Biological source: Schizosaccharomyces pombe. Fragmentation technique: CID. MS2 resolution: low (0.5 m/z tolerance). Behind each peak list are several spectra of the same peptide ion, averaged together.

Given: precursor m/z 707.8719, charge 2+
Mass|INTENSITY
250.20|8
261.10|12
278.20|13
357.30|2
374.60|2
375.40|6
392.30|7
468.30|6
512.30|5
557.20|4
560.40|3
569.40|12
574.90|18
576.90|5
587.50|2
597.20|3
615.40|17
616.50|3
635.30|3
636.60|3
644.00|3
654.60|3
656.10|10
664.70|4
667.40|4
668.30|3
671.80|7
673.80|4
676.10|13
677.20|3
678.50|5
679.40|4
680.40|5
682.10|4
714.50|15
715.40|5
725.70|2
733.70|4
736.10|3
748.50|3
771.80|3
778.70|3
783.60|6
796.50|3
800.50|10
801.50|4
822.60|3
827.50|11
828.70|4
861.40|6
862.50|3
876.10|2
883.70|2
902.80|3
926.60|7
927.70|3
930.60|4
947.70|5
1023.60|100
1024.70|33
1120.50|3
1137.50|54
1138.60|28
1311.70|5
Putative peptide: NYNPVIVFSFSK
ID confidence: firm
Modified residues: none
Elemental formula: C68H99N15O18
Theoretical neutral mass: 1413.7293 Da
Bond coverage: 7 of 11
Source protein: ATP-dependent RNA helicase mtr4 (mtr4, O14232)
Location: 453-464
Protein's organism: Schizosaccharomyces pombe
Residues the ladder does not order: N1-Y2, S9-K12
What each peak is:
- y9, 1023.60
- y10, 1137.50
- y9 isotope, 1024.70
- y10 isotope, 1138.60
- y5, 615.40
- y6, 714.50
- b2, 278.20
- y10^2+, 569.40
- b2-NH3, 261.10
- y7, 827.50
- b7, 800.50
- a2, 250.20
- y8, 926.60
- b3, 392.30
- y4, 468.30
- y6 isotope, 715.40
- b8, 947.70
- b7 isotope, 801.50
- b8-NH3, 930.60
- y8 isotope, 927.70
- y5 isotope, 616.50